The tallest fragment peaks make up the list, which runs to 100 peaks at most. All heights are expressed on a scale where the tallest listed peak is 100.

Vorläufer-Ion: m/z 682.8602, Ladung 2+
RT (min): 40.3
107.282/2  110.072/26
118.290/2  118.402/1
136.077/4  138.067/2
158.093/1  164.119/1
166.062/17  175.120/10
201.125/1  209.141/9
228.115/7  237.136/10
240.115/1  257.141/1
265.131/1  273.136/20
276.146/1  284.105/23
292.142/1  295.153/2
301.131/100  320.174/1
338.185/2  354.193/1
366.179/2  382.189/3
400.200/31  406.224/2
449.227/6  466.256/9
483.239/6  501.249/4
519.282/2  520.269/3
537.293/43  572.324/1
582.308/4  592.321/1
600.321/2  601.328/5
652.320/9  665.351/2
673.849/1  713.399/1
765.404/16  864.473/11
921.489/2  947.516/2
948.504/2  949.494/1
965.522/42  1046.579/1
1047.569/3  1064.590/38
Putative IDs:
1. YHVTVIDAPGHR, 0.99
Formula: C61H93N19O17
Calculated monoisotopic mass: 1363.6997 Da
Precursor error: +4.5 ppm
Matched intensity: 86%
Cleavages seen: 9 of 11
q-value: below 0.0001
From protein: Elongation factor 1-alpha 1 (TEF1, P0CY35)
Position in protein: 85-96
Neutral mass: 1363.706 Da
Explained peaks:
110.07,immonium H
136.08,immonium Y
158.09,y1-NH3
175.12,y1
201.13,internal VT
209.14,internal HV-CO
237.14,internal HV
273.14,a2
292.14,internal PGH
295.15,y2-NH3
301.13,b2
320.17,internal HVT-H2O
338.19,internal HVT
382.19,b3-H2O
400.20,b3
449.23,y4-NH3
466.26,y4
483.24,b4-H2O
501.25,b4
520.27,y5-NH3
537.29,y5
572.32,a5
582.31,b5-H2O
592.32,y11-H2O++
600.32,b5
601.33,y11++
652.32,y6
713.40,b6
765.40,y7
864.47,y8
947.52,y9-H2O
948.50,y9-NH3
965.52,y9
1046.58,y10-H2O
1047.57,y10-NH3
1064.59,y10

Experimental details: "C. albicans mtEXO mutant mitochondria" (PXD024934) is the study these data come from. The sample was taken from Candida albicans. Proteolysis: trypsin. The instrument in this experiment was LTQ Orbitrap Elite; ions were fragmented by HCD.